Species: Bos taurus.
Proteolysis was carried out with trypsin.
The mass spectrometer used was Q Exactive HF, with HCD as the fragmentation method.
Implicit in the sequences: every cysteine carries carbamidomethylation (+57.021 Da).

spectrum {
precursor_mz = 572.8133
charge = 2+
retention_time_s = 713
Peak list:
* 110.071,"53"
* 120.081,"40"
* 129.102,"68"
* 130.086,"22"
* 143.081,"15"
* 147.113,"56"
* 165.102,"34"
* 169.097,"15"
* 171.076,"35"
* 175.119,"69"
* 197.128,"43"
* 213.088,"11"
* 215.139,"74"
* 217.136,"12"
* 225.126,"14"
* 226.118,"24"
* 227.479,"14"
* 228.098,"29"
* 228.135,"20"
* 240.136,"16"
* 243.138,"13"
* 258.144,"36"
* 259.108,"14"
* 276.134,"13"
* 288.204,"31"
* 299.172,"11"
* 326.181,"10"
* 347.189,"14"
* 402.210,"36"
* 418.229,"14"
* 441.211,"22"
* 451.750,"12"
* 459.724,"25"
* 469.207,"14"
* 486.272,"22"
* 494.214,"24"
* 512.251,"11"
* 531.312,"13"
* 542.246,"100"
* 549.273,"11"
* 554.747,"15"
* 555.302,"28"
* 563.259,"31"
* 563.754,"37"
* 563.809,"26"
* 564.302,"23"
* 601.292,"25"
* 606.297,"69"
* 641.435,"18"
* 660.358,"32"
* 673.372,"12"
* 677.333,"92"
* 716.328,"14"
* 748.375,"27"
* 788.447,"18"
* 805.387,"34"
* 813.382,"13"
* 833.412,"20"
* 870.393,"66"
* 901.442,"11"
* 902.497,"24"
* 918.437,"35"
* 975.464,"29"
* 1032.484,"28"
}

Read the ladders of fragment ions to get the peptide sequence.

The precursor at m/z 572.8133 with charge 2+ has a neutral mass of 1143.612 Da.

The y ladder begins at 19.018 (water plus a proton) and is read from the C-terminus:
y1 147.113: +128.095 = K
y3 347.189: +200.076 = a mass that would fit A + E
y4 418.229: +71.040 = A
y5 531.312: +113.083 = L/I
y6 660.358: +129.046 = E
y7 788.447: +128.089 = K
y8 902.497: +114.050 = N
Remainder from the last y ion to MH+: 242.12 = a mass that would fit E + L/I, or K + N

Reading, N- to C-terminus: <gap 242.12>NKELA<gap 200.076>K (unresolved stretches are given as masses). Each L may be isoleucine.

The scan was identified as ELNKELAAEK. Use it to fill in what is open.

242.12: EL, 242.127 by calculation
200.076: AE, 200.080 by calculation
Total: 1143.614 Da calculated, 1143.612 Da from the precursor.

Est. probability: 0.99
Ion assignments:
m/z 147.11: y1 +K
m/z 347.19: y3 +AE
m/z 418.23: y4 +A
m/z 531.31: y5 +L
m/z 660.36: y6 +E
m/z 788.45: y7 +K
m/z 902.50: y8 +N
m/z 451.75: y8 2+
m/z 243.14: b2 +EL
m/z 129.10: y1-H2O
m/z 130.09: y1-NH3
m/z 258.14: y2-H2O
m/z 225.13: b2-H2O
m/z 215.14: a2
m/z 563.81: precursor-H2O 2+
m/z 564.30: precursor-NH3 2+